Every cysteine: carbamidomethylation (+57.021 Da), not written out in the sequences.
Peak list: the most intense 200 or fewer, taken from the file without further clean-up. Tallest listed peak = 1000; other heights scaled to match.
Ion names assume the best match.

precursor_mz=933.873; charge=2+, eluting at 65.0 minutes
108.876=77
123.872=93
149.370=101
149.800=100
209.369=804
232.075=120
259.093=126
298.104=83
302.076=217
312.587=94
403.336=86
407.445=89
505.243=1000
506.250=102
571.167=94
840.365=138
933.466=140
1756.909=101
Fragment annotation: 259.093 -> b2, 505.243 -> y4, 506.250 -> y4 isotope
Match: EEACEQTYGFM[Oxidation]PCTK [tentative]

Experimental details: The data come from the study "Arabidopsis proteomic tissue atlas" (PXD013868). Sampled organism(s): Arabidopsis thaliana. Experimental condition: strain: Columbia-0; genotype: wild type. Cleaved with trypsin. How were the spectra acquired? On Q Exactive HF, using HCD.